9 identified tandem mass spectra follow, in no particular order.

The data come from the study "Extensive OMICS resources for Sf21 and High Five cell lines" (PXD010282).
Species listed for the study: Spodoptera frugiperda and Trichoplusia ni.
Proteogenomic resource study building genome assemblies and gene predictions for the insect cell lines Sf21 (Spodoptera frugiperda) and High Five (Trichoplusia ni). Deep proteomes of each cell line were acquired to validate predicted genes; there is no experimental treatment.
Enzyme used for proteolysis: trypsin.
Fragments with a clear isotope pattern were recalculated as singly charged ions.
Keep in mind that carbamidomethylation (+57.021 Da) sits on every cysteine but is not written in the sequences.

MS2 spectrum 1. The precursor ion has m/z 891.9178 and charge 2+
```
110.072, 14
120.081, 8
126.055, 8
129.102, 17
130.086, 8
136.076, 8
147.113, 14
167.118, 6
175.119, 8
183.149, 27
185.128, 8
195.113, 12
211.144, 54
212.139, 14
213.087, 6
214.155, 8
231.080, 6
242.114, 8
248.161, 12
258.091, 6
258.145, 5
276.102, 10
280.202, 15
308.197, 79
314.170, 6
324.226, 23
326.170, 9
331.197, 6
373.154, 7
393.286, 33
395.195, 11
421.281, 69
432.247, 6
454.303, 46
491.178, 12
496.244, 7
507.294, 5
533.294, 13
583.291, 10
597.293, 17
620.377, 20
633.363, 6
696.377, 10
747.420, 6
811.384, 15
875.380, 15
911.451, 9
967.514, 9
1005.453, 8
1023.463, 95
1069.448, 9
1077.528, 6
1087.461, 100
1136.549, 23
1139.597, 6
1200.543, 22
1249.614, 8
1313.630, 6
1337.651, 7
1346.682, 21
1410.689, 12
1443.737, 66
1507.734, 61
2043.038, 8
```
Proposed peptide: SGMPPIIPDYDTTM[Oxidation]TK (prob. 99%)
Modified residues: oxidation on M14 | Organism: Spodoptera frugiperda | Order not shown by the fragments: S1-M3, P8-D9, Y10-D11
Annotated peaks: 129.10 = y1-H2O | 130.09 = y1-NH3 | 136.08 = imm. Y | 147.11 = y1 | 248.16 = y2 | 258.09 = b3-H2O | 276.10 = b3 | 308.20 = internal PPI | 324.23 = internal PII | 326.17 = internal IPD | 331.20 = y3-CH4SO | 373.15 = b4 | 395.20 = y3 | 421.28 = internal PPII | 432.25 = y4-CH4SO | 491.18 = internal PDYD | 496.24 = y4 | 533.29 = y5-CH4SO | 583.29 = b6 | 597.29 = y5 | 633.36 = internal PPIIPD | 696.38 = b7 | 811.38 = y14-NH3(2+) | 875.38 = y7 | 1023.46 = y9-CH4SO | 1069.45 = y9-H2O | 1087.46 = y9 | 1136.55 = y10-CH4SO | 1200.54 = y10 | 1313.63 = y11 | 1346.68 = y12-CH4SO | 1410.69 = y12 | 1443.74 = y13-CH4SO | 1507.73 = y13

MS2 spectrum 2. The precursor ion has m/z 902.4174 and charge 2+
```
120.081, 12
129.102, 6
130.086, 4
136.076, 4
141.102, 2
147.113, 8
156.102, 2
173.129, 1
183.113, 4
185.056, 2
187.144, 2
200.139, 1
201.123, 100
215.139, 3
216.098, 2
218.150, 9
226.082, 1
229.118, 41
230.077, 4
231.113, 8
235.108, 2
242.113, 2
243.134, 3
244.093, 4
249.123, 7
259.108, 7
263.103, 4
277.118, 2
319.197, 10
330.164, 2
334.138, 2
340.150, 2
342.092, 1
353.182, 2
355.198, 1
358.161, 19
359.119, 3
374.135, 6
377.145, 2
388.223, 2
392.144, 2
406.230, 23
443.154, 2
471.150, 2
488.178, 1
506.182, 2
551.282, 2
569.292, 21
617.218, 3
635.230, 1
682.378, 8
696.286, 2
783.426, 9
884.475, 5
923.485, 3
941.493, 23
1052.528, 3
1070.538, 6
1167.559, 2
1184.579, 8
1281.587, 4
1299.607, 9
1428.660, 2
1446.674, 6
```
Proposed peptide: DIEFDNEGTTLYSTAK (prob. 99%)
Modified residues: none | Organism: Spodoptera frugiperda | Order not shown by the fragments: D1-I2
Annotated peaks: 120.08 = imm. F | 129.10 = y1-H2O | 130.09 = y1-NH3 | 136.08 = imm. Y | 147.11 = y1 | 187.14 = internal TL-CO | 200.14 = y2-H2O | 201.12 = a2 | 215.14 = internal TL | 216.10 = internal NE-CO | 218.15 = y2 | 226.08 = internal NE-H2O | 229.12 = b2 | 230.08 = internal DN | 235.11 = internal FD-CO | 243.13 = internal IE | 244.09 = internal NE | 249.12 = internal EF-CO | 259.11 = internal EF-H2O | 263.10 = internal FD | 277.12 = internal EF | 319.20 = y3 | 330.16 = a3 | 340.15 = b3-H2O | 358.16 = b3 | 359.12 = internal DNE | 374.14 = internal EFD-H2O | 377.15 = internal FDN | 388.22 = y4-H2O | 392.14 = internal EFD | 406.23 = y4 | 551.28 = y5-H2O | 569.29 = y5 | 682.38 = y6 | 783.43 = y7 | 884.48 = y8 | 923.49 = y9-H2O | 941.49 = y9 | 1052.53 = y10-H2O | 1070.54 = y10 | 1167.56 = y11-NH3 | 1184.58 = y11 | 1281.59 = y12-H2O | 1299.61 = y12 | 1428.66 = y13-H2O | 1446.67 = y13

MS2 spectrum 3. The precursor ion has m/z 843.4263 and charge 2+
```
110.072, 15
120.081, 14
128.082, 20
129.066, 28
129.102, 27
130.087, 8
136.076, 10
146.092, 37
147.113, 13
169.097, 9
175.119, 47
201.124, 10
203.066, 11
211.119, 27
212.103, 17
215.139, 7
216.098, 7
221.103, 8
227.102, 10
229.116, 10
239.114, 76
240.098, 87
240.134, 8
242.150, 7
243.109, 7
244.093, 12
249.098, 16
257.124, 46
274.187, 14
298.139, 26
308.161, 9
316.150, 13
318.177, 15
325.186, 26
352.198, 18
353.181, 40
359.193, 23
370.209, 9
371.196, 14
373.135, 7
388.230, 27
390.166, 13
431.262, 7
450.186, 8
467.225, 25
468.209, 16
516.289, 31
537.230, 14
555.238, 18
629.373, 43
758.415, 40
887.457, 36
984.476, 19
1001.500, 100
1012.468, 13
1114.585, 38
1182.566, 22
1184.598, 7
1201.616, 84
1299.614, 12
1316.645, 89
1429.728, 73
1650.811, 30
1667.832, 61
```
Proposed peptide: QQIDSLNEELQNVR (prob. 99%)
Modified residues: none | Order not shown by the fragments: none
Annotated peaks: 175.12 = y1 | 201.12 = internal SL | 203.07 = internal DS | 216.10 = internal NE-CO | 239.11 = b2-H2O | 240.10 = b2-NH3 | 242.15 = internal QI | 243.11 = internal QN | 244.09 = internal NE | 257.12 = b2 | 274.19 = y2 | 298.14 = internal IDS-H2O | 316.15 = internal IDS | 352.20 = b3-H2O | 353.18 = b3-NH3 | 370.21 = b3 | 373.14 = internal NEE | 388.23 = y3 | 467.23 = b4-H2O | 468.21 = b4-NH3 | 516.29 = y4 | 555.24 = b5-NH3 | 629.37 = y5 | 758.42 = y6 | 887.46 = y7 | 984.48 = y8-NH3 | 1001.50 = y8 | 1114.59 = y9 | 1184.60 = y10-NH3 | 1201.62 = y10 | 1299.61 = y11-NH3 | 1316.65 = y11 | 1429.73 = y12

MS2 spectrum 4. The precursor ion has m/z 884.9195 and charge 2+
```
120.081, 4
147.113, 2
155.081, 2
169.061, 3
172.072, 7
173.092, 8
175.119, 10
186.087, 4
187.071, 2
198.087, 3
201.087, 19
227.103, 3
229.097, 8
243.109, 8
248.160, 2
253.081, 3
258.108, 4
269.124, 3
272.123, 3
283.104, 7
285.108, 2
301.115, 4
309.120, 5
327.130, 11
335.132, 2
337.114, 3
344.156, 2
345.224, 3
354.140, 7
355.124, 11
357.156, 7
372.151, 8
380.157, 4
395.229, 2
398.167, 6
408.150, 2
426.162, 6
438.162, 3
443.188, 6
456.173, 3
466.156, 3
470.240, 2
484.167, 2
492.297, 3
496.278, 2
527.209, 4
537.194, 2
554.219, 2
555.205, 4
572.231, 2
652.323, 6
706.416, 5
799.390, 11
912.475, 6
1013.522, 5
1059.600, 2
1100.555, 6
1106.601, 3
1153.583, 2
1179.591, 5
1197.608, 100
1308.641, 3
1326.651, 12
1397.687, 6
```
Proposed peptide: AEGNAEPSTLFCFAVR (prob. 99%)
Modified residues: only the fixed ones | Order not shown by the fragments: A1-E2, A14-V15
Annotated peaks: 120.08 = imm. F | 169.06 = internal EG-H2O | 172.07 = internal GN | 173.09 = a2 | 175.12 = y1 | 186.09 = internal NA | 187.07 = internal EG | 201.09 = b2 | 227.10 = internal EP | 243.11 = internal GNA | 258.11 = b3 | 283.10 = internal EGN-H2O | 301.12 = internal EGN | 344.16 = a4 | 345.22 = y3 | 354.14 = b4-H2O | 355.12 = b4-NH3 | 372.15 = b4 | 426.16 = b5-NH3 | 443.19 = b5 | 492.30 = y4 | 554.22 = b6-H2O | 555.21 = b6-NH3 | 572.23 = b6 | 652.32 = y5 | 799.39 = y6 | 912.48 = y7 | 1013.52 = y8 | 1100.56 = y9 | 1179.59 = y10-H2O | 1197.61 = y10 | 1308.64 = y11-H2O | 1326.65 = y11 | 1397.69 = y12

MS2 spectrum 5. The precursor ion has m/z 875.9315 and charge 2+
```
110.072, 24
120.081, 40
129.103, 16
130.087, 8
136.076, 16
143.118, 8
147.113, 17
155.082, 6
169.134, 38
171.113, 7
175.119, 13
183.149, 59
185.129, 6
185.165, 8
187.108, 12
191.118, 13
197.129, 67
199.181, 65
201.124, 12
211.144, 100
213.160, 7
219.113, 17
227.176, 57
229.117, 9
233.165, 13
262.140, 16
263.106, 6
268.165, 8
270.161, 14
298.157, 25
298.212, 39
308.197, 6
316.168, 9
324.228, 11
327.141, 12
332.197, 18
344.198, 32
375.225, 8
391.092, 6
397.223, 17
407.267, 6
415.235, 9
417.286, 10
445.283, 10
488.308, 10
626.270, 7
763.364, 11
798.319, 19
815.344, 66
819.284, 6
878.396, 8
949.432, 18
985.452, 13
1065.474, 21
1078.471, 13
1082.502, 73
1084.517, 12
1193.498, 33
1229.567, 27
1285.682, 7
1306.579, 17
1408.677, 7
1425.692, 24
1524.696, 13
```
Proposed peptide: IIAFIDEADCDLLDK (prob. 99%)
Modified residues: only the fixed ones | Order not shown by the fragments: C10-D11
Annotated peaks: 120.08 = imm. F | 129.10 = y1-H2O | 130.09 = y1-NH3 | 147.11 = y1 | 199.18 = a2 | 227.18 = b2 | 262.14 = y2 | 298.21 = b3 | 332.20 = internal IAF | 375.23 = y3 | 391.09 = internal DCD | 417.29 = a4 | 445.28 = b4 | 488.31 = y4 | 763.36 = y6 | 878.40 = y7 | 949.43 = y8 | 1078.47 = y9 | 1193.50 = y10 | 1306.58 = y11 | 1524.70 = y13

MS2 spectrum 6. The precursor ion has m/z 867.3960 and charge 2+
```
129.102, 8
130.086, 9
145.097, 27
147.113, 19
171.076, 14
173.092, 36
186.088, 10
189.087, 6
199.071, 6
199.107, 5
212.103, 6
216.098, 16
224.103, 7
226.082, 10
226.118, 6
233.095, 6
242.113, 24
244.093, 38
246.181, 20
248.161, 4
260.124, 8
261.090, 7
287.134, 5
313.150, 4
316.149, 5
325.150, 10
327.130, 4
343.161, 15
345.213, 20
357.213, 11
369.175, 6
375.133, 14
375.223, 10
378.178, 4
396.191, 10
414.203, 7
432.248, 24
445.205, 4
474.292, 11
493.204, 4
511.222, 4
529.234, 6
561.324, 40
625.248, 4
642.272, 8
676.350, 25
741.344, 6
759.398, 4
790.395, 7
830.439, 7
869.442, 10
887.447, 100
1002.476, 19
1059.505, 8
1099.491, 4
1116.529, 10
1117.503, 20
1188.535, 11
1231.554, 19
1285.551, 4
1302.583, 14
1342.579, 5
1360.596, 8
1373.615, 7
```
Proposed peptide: TASTANADDPDNSVEVK (prob. 98%)
Modified residues: none | Organism: Trichoplusia ni | Order not shown by the fragments: T1-A2, D11-N12
Annotated peaks: 129.10 = y1-H2O | 130.09 = y1-NH3 | 145.10 = a2 | 147.11 = y1 | 171.08 = internal ST-H2O | 173.09 = b2 | 186.09 = internal AN | 189.09 = internal ST | 242.11 = b3-H2O | 246.18 = y2 | 260.12 = b3 | 287.13 = internal TAN | 316.15 = internal SVE | 327.13 = internal PDN | 343.16 = b4-H2O | 357.21 = y3-H2O | 375.22 = y3 | 474.29 = y4 | 561.32 = y5 | 642.27 = internal PDNSVE | 790.40 = y7 | 869.44 = y8-H2O | 887.45 = y8 | 1002.48 = y9 | 1099.49 = y10-H2O | 1117.50 = y10 | 1188.54 = y11 | 1285.55 = y12-NH3 | 1302.58 = y12 | 1373.62 = y13

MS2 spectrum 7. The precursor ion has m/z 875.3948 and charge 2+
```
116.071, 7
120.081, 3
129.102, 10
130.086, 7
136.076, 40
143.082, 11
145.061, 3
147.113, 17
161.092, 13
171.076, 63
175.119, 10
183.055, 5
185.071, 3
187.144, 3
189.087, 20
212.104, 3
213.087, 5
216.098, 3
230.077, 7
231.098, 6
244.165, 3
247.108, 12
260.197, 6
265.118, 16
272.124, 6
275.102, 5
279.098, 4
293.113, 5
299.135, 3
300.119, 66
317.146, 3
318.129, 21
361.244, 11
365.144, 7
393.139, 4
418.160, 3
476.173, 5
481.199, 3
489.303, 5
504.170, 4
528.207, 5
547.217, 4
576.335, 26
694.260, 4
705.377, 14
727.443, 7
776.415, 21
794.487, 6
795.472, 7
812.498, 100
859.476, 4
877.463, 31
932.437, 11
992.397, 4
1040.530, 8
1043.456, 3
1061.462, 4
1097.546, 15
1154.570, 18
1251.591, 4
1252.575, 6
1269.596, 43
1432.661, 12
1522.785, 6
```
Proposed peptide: STEYDGGYTAESQTIK (prob. 99%)
Modified residues: none | Organism: Spodoptera frugiperda | Order not shown by the fragments: S1-T2
Annotated peaks: 129.10 = y1-H2O | 130.09 = y1-NH3 | 136.08 = imm. Y | 147.11 = y1 | 161.09 = a2 | 171.08 = b2-H2O | 189.09 = b2 | 213.09 = internal TE-H2O | 216.10 = internal SQ | 230.08 = internal DGG | 231.10 = internal TE | 247.11 = internal YT-H2O | 260.20 = y2 | 265.12 = internal YT | 275.10 = internal EY-H2O | 279.10 = internal YD | 293.11 = internal EY | 299.14 = internal SQT-H2O | 300.12 = b3-H2O | 317.15 = internal SQT | 318.13 = b3 | 361.24 = y3 | 393.14 = internal YDGG | 489.30 = y4 | 576.34 = y5 | 705.38 = y6 | 776.42 = y7 | 877.46 = y8 | 1040.53 = y9 | 1097.55 = y10 | 1154.57 = y11 | 1251.59 = y12-H2O | 1252.58 = y12-NH3 | 1269.60 = y12 | 1432.66 = y13

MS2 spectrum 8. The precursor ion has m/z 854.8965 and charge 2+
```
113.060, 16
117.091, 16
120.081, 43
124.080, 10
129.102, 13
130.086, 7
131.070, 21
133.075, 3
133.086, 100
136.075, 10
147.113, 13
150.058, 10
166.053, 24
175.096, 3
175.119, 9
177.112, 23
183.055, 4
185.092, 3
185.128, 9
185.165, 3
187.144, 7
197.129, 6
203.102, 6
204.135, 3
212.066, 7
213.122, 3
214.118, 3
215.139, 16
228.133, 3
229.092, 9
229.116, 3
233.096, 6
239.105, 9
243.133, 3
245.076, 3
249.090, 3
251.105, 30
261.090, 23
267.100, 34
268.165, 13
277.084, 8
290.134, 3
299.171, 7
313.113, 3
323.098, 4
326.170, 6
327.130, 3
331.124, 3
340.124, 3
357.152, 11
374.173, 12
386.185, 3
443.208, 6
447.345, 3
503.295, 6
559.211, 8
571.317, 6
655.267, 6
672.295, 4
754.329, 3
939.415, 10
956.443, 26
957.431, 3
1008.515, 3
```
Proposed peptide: NNQSDIVNAIM[Oxidation]ELTM (prob. 95%); alternatively NNQSDIVNAIMELTM[Oxidation] (prob. 5%)
The doubt is over which residue is modified.
Modified residues: oxidation on M11 | Order not shown by the fragments: S4-D5, V7-A9, I10-L13
Annotated peaks for the leading candidate: 150.06 = y1 | 212.07 = b2-NH3 | 229.09 = b2 | 233.10 = y2-H2O | 251.11 = y2 | 340.12 = b3-NH3 | 357.15 = b3 | 559.21 = b5 | 655.27 = b6-NH3 | 672.30 = b6 | 754.33 = b7-NH3 | 939.42 = b9-NH3 | 956.44 = b9

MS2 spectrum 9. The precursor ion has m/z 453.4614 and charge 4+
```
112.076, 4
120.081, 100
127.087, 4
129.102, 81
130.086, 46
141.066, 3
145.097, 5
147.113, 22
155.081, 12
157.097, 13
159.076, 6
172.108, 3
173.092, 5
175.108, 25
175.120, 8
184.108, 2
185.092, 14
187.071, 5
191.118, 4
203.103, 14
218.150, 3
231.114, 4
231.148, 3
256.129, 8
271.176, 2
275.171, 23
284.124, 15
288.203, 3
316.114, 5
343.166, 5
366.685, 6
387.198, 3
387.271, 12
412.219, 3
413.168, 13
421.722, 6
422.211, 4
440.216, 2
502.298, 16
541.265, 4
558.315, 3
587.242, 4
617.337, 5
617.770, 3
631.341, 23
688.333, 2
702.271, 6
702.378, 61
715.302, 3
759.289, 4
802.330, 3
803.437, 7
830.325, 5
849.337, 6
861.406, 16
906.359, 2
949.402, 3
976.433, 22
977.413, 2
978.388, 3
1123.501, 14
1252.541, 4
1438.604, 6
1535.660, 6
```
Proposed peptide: FKPGEEFDEDRADGAK (prob. 99%)
Modified residues: none | Order not shown by the fragments: F1-K2, G4-E5, R11-D13
Annotated peaks: 120.08 = imm. F | 129.10 = y1-H2O | 130.09 = y1-NH3 | 147.11 = y1 | 218.15 = y2 | 275.17 = y3 | 284.12 = internal PGE | 316.11 = internal GEE | 366.69 = y7(2+) | 412.22 = internal KPGE | 413.17 = internal PGEE | 617.34 = y6 | 617.77 = y11-H2O(2+) | 688.33 = b6 | 861.41 = y8 | 976.43 = y9 | 1123.50 = y10 | 1252.54 = y11 | 1438.60 = y13 | 1535.66 = y14